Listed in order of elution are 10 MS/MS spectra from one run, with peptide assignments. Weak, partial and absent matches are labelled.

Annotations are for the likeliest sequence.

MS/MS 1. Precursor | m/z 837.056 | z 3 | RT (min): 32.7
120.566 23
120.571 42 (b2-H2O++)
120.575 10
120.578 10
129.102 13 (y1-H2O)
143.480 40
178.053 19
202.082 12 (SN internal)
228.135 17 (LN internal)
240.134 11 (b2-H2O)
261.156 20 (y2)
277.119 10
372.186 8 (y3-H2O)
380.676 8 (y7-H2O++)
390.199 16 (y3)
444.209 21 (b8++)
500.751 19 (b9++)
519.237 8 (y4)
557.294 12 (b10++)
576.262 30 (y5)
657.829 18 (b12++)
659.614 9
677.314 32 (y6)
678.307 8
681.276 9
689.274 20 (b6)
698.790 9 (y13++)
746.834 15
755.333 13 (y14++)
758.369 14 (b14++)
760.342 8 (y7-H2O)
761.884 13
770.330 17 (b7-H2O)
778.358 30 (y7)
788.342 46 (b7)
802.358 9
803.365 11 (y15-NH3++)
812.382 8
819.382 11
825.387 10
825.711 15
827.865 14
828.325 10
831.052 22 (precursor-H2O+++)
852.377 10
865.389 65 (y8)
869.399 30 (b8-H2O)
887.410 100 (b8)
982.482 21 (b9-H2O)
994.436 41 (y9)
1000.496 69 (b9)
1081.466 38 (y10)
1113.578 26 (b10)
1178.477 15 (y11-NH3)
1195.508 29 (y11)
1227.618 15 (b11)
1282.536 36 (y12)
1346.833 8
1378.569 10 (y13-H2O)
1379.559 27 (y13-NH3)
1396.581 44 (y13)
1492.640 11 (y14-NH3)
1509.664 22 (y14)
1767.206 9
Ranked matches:
1. (+42.01)-SKDSNDVVILNSNSESTTGEENK | 60%
2. something unlisted | 40%

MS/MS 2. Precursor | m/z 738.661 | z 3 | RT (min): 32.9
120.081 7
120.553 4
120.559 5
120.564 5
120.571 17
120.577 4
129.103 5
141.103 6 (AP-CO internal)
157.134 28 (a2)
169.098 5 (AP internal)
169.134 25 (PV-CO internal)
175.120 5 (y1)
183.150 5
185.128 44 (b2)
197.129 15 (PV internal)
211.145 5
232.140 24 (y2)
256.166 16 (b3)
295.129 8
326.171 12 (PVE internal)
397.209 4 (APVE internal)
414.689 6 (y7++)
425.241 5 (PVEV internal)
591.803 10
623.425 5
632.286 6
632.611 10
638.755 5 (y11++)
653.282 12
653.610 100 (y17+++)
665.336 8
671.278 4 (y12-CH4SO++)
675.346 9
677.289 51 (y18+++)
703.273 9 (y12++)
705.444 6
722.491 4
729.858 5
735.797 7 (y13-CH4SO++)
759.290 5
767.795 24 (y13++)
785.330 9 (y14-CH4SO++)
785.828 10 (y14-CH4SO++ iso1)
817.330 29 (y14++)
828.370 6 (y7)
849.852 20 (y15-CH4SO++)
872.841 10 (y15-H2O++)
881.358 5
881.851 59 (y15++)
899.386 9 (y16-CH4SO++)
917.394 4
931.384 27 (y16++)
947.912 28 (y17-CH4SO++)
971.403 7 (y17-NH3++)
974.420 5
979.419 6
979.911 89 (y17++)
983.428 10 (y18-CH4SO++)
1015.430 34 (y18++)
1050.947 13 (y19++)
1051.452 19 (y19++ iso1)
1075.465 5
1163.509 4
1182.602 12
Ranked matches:
1. LAAPVEVEEM(+15.99)EGDN(-17.03)NRNDGR | 25%
2. LAAPVEVEEM(+15.99)EGDNN(-17.03)RNDGR | 25%
3. LAAPVEVEEM(+15.99)EGDNNRN(-17.03)DGR | 25%
4. something unlisted | 25%

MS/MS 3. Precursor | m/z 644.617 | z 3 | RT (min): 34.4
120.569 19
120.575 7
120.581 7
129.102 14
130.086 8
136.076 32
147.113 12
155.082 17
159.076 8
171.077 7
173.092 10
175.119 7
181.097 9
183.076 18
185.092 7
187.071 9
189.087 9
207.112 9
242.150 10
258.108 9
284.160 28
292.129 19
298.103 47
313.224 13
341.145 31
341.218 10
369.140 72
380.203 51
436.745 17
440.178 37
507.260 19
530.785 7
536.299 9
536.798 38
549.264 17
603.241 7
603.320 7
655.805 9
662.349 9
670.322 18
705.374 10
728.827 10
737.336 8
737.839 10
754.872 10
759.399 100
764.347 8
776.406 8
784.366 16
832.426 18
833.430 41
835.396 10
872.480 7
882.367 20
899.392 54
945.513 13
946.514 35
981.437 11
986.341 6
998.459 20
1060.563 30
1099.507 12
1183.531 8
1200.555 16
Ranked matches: none found

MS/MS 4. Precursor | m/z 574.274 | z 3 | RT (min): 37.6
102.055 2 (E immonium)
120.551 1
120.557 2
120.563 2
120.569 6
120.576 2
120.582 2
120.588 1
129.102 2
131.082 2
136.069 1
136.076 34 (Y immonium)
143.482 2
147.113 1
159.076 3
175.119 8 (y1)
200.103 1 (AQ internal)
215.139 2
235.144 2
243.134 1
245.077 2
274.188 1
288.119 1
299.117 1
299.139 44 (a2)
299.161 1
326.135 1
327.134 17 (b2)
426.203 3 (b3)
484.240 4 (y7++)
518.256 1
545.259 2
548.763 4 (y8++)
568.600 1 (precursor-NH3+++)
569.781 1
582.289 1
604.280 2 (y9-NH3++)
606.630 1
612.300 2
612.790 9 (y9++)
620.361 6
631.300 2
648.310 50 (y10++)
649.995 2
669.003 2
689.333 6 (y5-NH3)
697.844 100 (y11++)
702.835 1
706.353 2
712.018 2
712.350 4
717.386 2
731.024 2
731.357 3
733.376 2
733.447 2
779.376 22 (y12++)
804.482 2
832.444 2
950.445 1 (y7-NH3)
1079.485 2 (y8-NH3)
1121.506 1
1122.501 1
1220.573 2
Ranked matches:
1. YYVAQENFP(+15.99)FRDR | 70%
2. something unlisted | 30%

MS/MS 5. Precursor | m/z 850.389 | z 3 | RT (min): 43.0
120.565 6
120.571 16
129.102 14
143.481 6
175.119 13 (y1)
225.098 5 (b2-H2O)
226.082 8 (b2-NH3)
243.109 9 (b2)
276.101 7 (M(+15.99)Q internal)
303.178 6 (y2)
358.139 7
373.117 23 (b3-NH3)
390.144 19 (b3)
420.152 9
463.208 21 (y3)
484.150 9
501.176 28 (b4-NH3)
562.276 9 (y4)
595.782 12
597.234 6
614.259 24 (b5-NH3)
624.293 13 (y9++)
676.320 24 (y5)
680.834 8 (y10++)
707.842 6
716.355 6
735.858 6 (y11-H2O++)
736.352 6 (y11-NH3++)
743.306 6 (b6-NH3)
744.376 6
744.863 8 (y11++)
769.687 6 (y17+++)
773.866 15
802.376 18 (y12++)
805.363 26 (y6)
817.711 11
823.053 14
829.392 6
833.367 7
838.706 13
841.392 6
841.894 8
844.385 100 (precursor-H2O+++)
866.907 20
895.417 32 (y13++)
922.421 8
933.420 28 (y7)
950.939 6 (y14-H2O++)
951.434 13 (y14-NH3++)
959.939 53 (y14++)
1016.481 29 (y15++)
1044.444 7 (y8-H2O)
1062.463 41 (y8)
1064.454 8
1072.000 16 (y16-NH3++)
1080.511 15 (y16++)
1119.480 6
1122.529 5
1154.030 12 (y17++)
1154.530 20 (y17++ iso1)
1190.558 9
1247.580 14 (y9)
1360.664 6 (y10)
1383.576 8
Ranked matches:
1. QNM(+15.99)QLEWDQLK(+57.02)EQENVC(+57.02)QR | 70%
2. something unlisted | 30%

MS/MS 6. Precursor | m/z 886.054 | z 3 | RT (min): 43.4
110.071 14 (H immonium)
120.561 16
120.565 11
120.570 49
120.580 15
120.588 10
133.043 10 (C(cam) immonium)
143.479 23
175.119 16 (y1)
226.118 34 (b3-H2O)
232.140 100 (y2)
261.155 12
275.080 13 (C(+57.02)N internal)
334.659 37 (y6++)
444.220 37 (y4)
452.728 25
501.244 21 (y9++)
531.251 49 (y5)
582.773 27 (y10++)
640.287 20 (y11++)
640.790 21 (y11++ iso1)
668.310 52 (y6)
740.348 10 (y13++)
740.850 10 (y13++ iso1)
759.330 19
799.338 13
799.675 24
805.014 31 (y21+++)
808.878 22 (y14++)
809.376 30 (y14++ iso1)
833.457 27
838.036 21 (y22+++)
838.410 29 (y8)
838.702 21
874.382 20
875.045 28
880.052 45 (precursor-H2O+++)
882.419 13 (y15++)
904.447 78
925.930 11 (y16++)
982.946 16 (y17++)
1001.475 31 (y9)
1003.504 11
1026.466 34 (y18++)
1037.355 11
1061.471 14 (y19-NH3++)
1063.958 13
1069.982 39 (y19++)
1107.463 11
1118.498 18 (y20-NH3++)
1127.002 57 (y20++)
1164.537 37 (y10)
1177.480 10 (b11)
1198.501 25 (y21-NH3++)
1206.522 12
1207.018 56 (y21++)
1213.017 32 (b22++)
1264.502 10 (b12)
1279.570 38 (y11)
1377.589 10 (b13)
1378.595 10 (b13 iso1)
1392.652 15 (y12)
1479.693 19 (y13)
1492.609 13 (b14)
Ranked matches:
1. GSVC(+57.02)NSSNSFHSLN(+0.98)YYGIHSPDGR | 99%
Mods: carbamidomethylation on C4 and deamidation on N14

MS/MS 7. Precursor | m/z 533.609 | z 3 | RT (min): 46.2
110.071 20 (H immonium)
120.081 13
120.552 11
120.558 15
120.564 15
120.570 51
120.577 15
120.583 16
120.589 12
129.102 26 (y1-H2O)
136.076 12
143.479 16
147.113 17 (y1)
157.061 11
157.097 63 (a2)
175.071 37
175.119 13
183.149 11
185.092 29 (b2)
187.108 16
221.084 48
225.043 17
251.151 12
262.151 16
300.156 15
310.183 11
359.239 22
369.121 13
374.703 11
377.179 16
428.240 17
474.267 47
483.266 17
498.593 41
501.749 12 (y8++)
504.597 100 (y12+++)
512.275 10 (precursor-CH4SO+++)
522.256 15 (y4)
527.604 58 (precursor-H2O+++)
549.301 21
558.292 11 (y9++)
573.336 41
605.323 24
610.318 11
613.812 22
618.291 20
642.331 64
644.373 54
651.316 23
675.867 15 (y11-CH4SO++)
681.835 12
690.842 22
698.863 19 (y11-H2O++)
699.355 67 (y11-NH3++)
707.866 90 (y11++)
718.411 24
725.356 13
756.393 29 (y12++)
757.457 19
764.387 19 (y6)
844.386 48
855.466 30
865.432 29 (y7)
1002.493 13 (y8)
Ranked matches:
1. SPLE(+57.02)IHTIEDM(+15.99)IK | 75%
2. something unlisted | 25%

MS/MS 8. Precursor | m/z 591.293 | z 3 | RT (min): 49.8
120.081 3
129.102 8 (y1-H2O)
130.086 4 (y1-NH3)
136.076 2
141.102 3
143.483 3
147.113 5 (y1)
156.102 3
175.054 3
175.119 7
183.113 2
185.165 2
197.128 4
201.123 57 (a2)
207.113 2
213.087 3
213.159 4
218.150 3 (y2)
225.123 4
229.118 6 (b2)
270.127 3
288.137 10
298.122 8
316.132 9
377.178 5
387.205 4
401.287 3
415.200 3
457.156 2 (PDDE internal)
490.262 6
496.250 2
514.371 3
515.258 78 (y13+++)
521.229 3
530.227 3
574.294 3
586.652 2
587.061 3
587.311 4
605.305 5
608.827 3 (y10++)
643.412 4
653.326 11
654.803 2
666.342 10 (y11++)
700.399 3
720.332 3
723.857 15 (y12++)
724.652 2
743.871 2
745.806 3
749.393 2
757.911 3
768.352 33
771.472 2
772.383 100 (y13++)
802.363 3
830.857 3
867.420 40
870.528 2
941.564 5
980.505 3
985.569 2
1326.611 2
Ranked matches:
1. DIPDDEIERE(+57.02)ITAAK | 15%
2. DIPDDEIE(+57.02)REITAAK | 15%
3. DIPDDE(+57.02)IEREITAAK | 10%
4. something unlisted | 60%

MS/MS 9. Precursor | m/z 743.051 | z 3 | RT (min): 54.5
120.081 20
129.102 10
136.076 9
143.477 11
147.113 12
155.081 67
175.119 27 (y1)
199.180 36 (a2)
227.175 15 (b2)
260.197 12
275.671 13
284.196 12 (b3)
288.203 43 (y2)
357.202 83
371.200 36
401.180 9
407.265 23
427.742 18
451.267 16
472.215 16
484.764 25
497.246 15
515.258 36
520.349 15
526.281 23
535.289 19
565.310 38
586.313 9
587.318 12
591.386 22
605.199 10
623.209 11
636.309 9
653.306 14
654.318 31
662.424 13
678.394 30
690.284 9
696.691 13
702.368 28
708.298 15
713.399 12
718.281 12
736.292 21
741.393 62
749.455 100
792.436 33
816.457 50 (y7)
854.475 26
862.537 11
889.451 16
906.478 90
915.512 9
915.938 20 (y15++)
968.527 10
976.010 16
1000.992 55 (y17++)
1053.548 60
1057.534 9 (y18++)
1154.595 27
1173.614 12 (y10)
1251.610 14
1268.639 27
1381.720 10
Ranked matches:
1. ILGLNED(+57.02)EIEEVPSKTDLR | 25%
2. ILGLNE(+57.02)DEIEEVPSKTDLR | 25%
3. ILGLNEDE(+57.02)IEEVPSKTDLR | 25%
4. something unlisted | 25%

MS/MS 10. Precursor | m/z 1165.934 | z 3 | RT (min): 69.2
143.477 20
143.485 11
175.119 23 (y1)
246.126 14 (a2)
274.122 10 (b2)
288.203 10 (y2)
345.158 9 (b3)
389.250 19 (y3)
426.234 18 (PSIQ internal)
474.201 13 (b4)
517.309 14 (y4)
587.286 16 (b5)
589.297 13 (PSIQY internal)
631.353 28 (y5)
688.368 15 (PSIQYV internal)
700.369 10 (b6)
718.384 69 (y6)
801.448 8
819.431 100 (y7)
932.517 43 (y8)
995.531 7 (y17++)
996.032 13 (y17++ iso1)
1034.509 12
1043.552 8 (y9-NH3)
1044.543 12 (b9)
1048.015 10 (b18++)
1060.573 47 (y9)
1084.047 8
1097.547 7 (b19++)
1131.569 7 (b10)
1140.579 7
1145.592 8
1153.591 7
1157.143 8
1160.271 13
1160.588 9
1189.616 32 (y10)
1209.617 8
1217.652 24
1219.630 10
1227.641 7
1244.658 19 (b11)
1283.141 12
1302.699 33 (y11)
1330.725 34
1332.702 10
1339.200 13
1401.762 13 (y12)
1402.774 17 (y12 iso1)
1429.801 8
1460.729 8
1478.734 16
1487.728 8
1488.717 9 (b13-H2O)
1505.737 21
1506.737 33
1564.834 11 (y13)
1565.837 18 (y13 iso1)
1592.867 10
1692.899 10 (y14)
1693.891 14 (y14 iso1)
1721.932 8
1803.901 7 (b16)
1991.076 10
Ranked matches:
1. C(+57.02)LAEILKTDSLS(+27.99)M(+15.99)PSIQYVLEQLTSNQTLR | 80%
2. C(+57.02)LAEILKTDSLSM(+15.99)PS(+27.99)IQYVLEQLTSNQTLR | 10%

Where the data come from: The specimen is from Caenorhabditis elegans. The study asks how the C. elegans dosage compensation condensin IDC is recruited to the X chromosomes and identifies SDC-3 as an adaptor binding the DPY-27 elbow. Purified recombinant condensin IDC subcomplexes and SDC-3 fragments were cross-linked with BS3 and analysed by cross-linking mass spectrometry to support cryo-EM structural modelling. Experimental condition: treatment: BS3 cross-linking; dose: 0.5 mM BS3; extract: in-gel trypsin digest of cross-linked bands. Cleaved with trypsin. Run on Orbitrap Ascend.